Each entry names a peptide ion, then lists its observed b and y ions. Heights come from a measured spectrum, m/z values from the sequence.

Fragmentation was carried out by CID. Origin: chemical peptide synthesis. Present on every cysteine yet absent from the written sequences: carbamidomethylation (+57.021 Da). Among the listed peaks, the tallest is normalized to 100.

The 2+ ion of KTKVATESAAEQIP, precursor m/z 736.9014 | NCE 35
- peak(679.37, 100.0) (b13 2+)
- peak(622.33, 12.2) (y12 2+)
- peak(622.83, 12.2) (b12 2+)
- peak(629.40, 3.1) (b6)
- peak(758.44, 3.0) (b7)
- peak(528.35, 1.7) (b5)
- peak(457.31, 1.6) (b4)
- peak(1116.59, 1.6) (b11)
- peak(1244.65, 1.4) (b12)
- peak(715.36, 1.2) (y7)
- peak(916.51, 1.0) (b9)
- peak(987.55, 1.0) (b10)
- peak(628.33, 0.7) (y6)
- peak(358.24, 0.6) (b3)
- peak(845.47, 0.6) (b8)
- peak(1357.73, 0.6) (b13)
- peak(1344.70, 0.5) (y13)
- peak(494.28, 0.5) (b10 2+)
- peak(672.85, 0.4) (y13 2+)
- peak(458.76, 0.3) (b9 2+)
- peak(230.15, 0.3) (b2)
- peak(844.40, 0.3) (y8)
- peak(229.15, 0.3) (y2)
- peak(1016.49, 0.3) (y10)
- peak(1243.65, 0.2) (y12)
- peak(357.21, 0.2) (y3)
- peak(945.45, 0.2) (y9)
- peak(486.26, 0.1) (y4)
- peak(423.24, 0.1) (b8 2+)
- peak(1115.56, 0.1) (y11)
- peak(557.29, 0.1) (y5)

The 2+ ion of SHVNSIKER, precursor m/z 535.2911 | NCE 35
- peak(746.42, 100.0) (y6)
- peak(845.48, 98.3) (y7)
- peak(225.10, 62.6) (b2)
- peak(324.17, 43.0) (b3)
- peak(632.37, 33.1) (y5)
- peak(491.78, 30.9) (y8 2+)
- peak(432.26, 22.2) (y3)
- peak(438.21, 16.9) (b4)
- peak(175.12, 15.7) (y1)
- peak(423.25, 11.7) (y7 2+)
- peak(304.16, 11.0) (y2)
- peak(895.46, 10.6) (b8)
- peak(638.33, 9.3) (b6)
- peak(545.34, 9.2) (y4)
- peak(766.42, 7.4) (b7)
- peak(383.71, 4.3) (b7 2+)
- peak(982.54, 1.0) (y8)
- peak(273.17, 0.8) (y4 2+)
- peak(263.12, 0.7) (b5 2+)

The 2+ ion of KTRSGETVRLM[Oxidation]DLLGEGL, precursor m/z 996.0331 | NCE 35
- peak(695.86, 100.0) (b12 2+)
- peak(901.98, 86.8) (b16 2+)
- peak(930.49, 83.6) (b17 2+)
- peak(931.99, 28.6) (y17 2+)
- peak(881.46, 21.3) (y16 2+)
- peak(659.35, 20.0) (b6)
- peak(601.36, 14.4) (y6)
- peak(752.40, 13.2) (b13 2+)
- peak(1332.72, 13.2) (y12)
- peak(859.46, 10.7) (b8)
- peak(808.94, 9.7) (b14 2+)
- peak(1390.71, 9.1) (b12)
- peak(837.45, 8.1) (b15 2+)
- peak(863.42, 8.1) (y8)
- peak(638.35, 7.3) (b11 2+)
- peak(1605.82, 5.7) (y15)
- peak(1132.60, 5.5) (y10)
- peak(386.25, 5.4) (b3)
- peak(803.41, 5.3) (y15 2+)
- peak(1015.56, 5.2) (b9)
- peak(759.90, 4.7) (y14 2+)
- peak(760.39, 4.7) (b7)
- peak(731.38, 4.3) (y13 2+)
- peak(716.38, 3.8) (y7)
- peak(1231.67, 3.6) (y11)
- peak(508.29, 3.6) (b9 2+)
- peak(976.50, 3.4) (y9)
- peak(1518.78, 3.2) (y14)
- peak(616.34, 3.2) (y11 2+)
- peak(1128.65, 2.9) (b10)
- peak(488.27, 2.9) (y5)
- peak(1461.76, 2.8) (y13)
- peak(1275.68, 2.6) (b11)
- peak(375.19, 2.6) (y4)
- peak(473.28, 2.3) (b4)
- peak(1761.92, 2.1) (y16)
- peak(566.81, 2.0) (y10 2+)
- peak(530.30, 1.1) (b5)
- peak(1503.79, 0.7) (b13)
- peak(1616.88, 0.6) (b14)
- peak(1862.96, 0.5) (y17)
- peak(318.17, 0.3) (y3)
- peak(1673.90, 0.2) (b15)

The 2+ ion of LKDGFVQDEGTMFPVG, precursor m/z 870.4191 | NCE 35
- peak(1468.68, 100.0) (b13)
- peak(832.90, 42.0) (b15 2+)
- peak(1321.61, 30.6) (b12)
- peak(272.16, 24.9) (y3)
- peak(419.23, 17.9) (y4)
- peak(788.43, 13.5) (b7)
- peak(1032.50, 13.5) (b9)
- peak(660.37, 12.0) (b6)
- peak(783.37, 10.9) (b14 2+)
- peak(1080.47, 9.3) (y10)
- peak(903.46, 9.1) (b8)
- peak(837.38, 7.4) (y8)
- peak(1190.57, 7.1) (b11)
- peak(708.34, 6.9) (y7)
- peak(661.31, 5.9) (b12 2+)
- peak(952.41, 4.8) (y9)
- peak(1179.54, 4.1) (y11)
- peak(734.84, 3.9) (b13 2+)
- peak(1089.52, 3.3) (b10)
- peak(561.30, 3.1) (b5)
- peak(550.27, 2.4) (y5)
- peak(1498.65, 2.0) (y14)
- peak(651.32, 1.4) (y6)
- peak(813.88, 1.3) (y15 2+)
- peak(1383.62, 1.0) (y13)
- peak(357.21, 0.9) (b3)
- peak(414.23, 0.6) (b4)
- peak(545.26, 0.5) (b10 2+)
- peak(1326.60, 0.4) (y12)
- peak(452.23, 0.2) (b8 2+)

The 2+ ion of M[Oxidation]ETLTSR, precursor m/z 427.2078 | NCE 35
- peak(577.33, 100.0) (y5)
- peak(363.20, 60.9) (y3)
- peak(277.09, 47.7) (b2)
- peak(476.28, 40.6) (y4)
- peak(175.12, 31.6) (y1)
- peak(262.15, 26.4) (y2)
- peak(592.26, 24.4) (b5)
- peak(378.13, 24.2) (b3)
- peak(706.37, 20.5) (y6)
- peak(679.30, 11.4) (b6)
- peak(491.22, 9.8) (b4)
- peak(353.69, 6.5) (y6 2+)
- peak(289.17, 6.4) (y5 2+)

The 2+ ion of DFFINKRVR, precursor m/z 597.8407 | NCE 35
- peak(540.33, 100.0) (y8 2+)
- peak(558.38, 15.6) (y4)
- peak(466.79, 11.4) (y7 2+)
- peak(523.26, 8.4) (b4)
- peak(510.78, 6.6) (b8 2+)
- peak(1020.56, 6.6) (b8)
- peak(672.43, 6.6) (y5)
- peak(410.17, 6.2) (b3)
- peak(263.10, 6.2) (b2)
- peak(785.51, 5.2) (y6)
- peak(637.30, 4.6) (b5)
- peak(175.12, 4.2) (y1)
- peak(430.29, 3.8) (y3)
- peak(765.39, 3.7) (b6)
- peak(393.26, 3.6) (y6 2+)
- peak(921.49, 3.1) (b7)
- peak(461.25, 3.0) (b7 2+)
- peak(274.19, 2.5) (y2)
- peak(932.58, 2.4) (y7)
- peak(383.20, 1.1) (b6 2+)
- peak(1079.65, 0.3) (y8)

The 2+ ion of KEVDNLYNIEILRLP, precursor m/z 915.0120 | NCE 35
- peak(857.48, 100.0) (b14 2+)
- peak(1130.66, 48.7) (y9)
- peak(800.94, 46.5) (b13 2+)
- peak(1357.78, 34.5) (y11)
- peak(740.47, 33.4) (y6)
- peak(967.59, 28.2) (y8)
- peak(611.42, 16.5) (y5)
- peak(853.55, 16.0) (y7)
- peak(472.24, 15.4) (b4)
- peak(498.34, 14.7) (y4)
- peak(1089.56, 12.5) (b9)
- peak(862.43, 11.6) (b7)
- peak(1243.74, 11.5) (y10)
- peak(427.28, 10.8) (y7 2+)
- peak(1331.68, 10.5) (b11)
- peak(385.26, 10.5) (y3)
- peak(1472.81, 10.3) (y12)
- peak(699.37, 9.2) (b6)
- peak(1218.60, 8.8) (b10)
- peak(1571.88, 8.7) (y13)
- peak(1444.77, 8.2) (b12)
- peak(736.91, 5.2) (y12 2+)
- peak(1700.92, 5.0) (y14)
- peak(976.47, 4.4) (b8)
- peak(786.44, 4.2) (y13 2+)
- peak(722.89, 4.2) (b12 2+)
- peak(357.21, 2.9) (b3)
- peak(586.28, 1.9) (b5)
- peak(622.37, 1.5) (y10 2+)
- peak(1600.87, 1.2) (b13)
- peak(666.35, 1.0) (b11 2+)
- peak(679.40, 1.0) (y11 2+)
- peak(258.14, 0.6) (b2)
- peak(1713.95, 0.4) (b14)
- peak(484.30, 0.4) (y8 2+)
- peak(545.28, 0.3) (b9 2+)

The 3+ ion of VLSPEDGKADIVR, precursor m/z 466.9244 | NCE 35
- peak(593.81, 100.0) (y11 2+)
- peak(213.16, 11.0) (b2)
- peak(550.29, 9.6) (y10 2+)
- peak(379.73, 6.8) (y7 2+)
- peak(650.35, 6.3) (y12 2+)
- peak(300.19, 2.7) (b3)
- peak(641.31, 2.0) (b6)
- peak(501.76, 1.2) (y9 2+)
- peak(437.24, 0.7) (y8 2+)
- peak(449.24, 0.5) (b9 2+)
- peak(573.34, 0.4) (y5)
- peak(387.27, 0.4) (y3)
- peak(397.24, 0.4) (b4)
- peak(274.19, 0.2) (y2)
- peak(526.29, 0.1) (b5)
- peak(506.75, 0.1) (b10 2+)
- peak(287.17, 0.1) (y5 2+)
- peak(351.22, 0.1) (y6 2+)
- peak(175.12, 0.1) (y1)
- peak(758.45, 0.1) (y7)
- peak(251.65, 0.1) (y4 2+)
- peak(563.29, 0.1) (b11 2+)
- peak(826.43, 0.1) (b8)
- peak(194.14, 0.1) (y3 2+)